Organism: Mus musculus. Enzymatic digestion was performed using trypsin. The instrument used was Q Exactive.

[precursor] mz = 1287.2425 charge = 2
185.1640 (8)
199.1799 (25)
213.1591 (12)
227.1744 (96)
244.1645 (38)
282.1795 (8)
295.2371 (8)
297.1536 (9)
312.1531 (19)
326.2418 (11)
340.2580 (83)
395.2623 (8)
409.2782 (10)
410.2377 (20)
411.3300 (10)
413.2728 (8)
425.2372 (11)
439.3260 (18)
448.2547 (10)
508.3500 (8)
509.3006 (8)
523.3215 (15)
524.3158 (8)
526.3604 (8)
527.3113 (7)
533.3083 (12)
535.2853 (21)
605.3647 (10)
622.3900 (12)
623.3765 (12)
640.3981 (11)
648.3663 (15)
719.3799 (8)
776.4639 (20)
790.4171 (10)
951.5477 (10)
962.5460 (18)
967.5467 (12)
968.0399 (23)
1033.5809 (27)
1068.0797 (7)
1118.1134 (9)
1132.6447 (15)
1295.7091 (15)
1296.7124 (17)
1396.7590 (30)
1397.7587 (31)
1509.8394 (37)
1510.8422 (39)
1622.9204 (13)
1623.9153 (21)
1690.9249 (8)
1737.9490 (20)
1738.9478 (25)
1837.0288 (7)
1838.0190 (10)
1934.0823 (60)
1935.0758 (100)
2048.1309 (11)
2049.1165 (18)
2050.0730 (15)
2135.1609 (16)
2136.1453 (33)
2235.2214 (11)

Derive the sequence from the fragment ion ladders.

Given a precursor m/z of 1287.2425 and a charge of 2+, the neutral mass equals 2572.470 Da.

y-ion series, C-terminus onward, starting at 19.018 (water plus a proton):
y2 244.1645: +225.1467 = possibly K + P
y4 448.2547: +204.0902 = possibly F + G
y5 535.2853: +87.0306 = S
y6 648.3663: +113.0810 = L/I
y7 776.4639: +128.0976 = K
y8 962.5460: +186.0821 = W
y9 1033.5809: +71.0349 = A
y10 1132.6447: +99.0638 = V
y11 1295.7091: +163.0644 = Y
y12 1396.7590: +101.0499 = T
y13 1509.8394: +113.0804 = L/I
y14 1622.9204: +113.0810 = L/I
y15 1737.9490: +115.0286 = D
y16 1837.0288: +99.0798 = V
y17 1934.0823: +97.0535 = P
y18 2048.1309: +114.0486 = N
y19 2135.1609: +87.0300 = S
Spacing between the final y ion and MH+: 438.32 = a gap that this step does not resolve

b ions: N-terminus first, starting mass one proton (1.007):
b2 227.1744: +226.1671 = maybe L/I + L/I
b3 340.2580: +113.0836 = L/I
b4 439.3260: +99.0680 = V
b5 526.3604: +87.0344 = S
b6 640.3981: +114.0377 = N
b ion 951.5477: +311.1496 = a gap that this step does not resolve

Together the steps give [226.1671 Da]LVSNPVDLLTYVAWKLS[204.0902 Da][225.1467 Da], with each open stretch written as its mass. Leu and Ile weigh the same, so both are written L.

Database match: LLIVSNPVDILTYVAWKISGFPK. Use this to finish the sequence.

- LL: calculated 226.168, observed 226.1671
- GF: calculated 204.090, observed 204.0902
- PK: calculated 225.148, observed 225.1467
Peptide mass: 2572.467 Da (calculated).

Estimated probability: 99%
Fragment matches:
| m/z | ion |
|---|---|
| 244.1645 | y2 |
| 448.2547 | y4 |
| 535.2853 | y5 |
| 648.3663 | y6 |
| 776.4639 | y7 |
| 962.5460 | y8 |
| 1033.5809 | y9 |
| 1132.6447 | y10 |
| 1295.7091 | y11 |
| 1396.7590 | y12 |
| 1509.8394 | y13 |
| 1622.9204 | y14 |
| 1737.9490 | y15 |
| 1837.0288 | y16 |
| 1934.0823 | y17 |
| 967.5467 | y17++ |
| 2048.1309 | y18 |
| 2135.1609 | y19 |
| 1068.0797 | y19++ |
| 227.1744 | b2 |
| 340.2580 | b3 |
| 439.3260 | b4 |
| 526.3604 | b5 |
| 640.3981 | b6 |
| 951.5477 | b9 |
| 508.3500 | b5-H2O |
| 622.3900 | b6-H2O |
| 623.3765 | b6-NH3 |
| 199.1799 | a2 |
| 411.3300 | a4 |
| 185.1640 | int. IV-CO |
| 213.1591 | int. IV |
| 312.1531 | int. PVD |
| 326.2418 | int. LIV |
| 413.2728 | int. LIVS |
| 425.2372 | int. PVDI |
| 968.0399 | y17++ iso1 |
| 1296.7124 | y11 iso1 |
| 1397.7587 | y12 iso1 |
| 1510.8422 | y13 iso1 |
| 1623.9153 | y14 iso1 |
| 1738.9478 | y15 iso1 |
| 1838.0190 | y16 iso1 |
| 1935.0758 | y17 iso1 |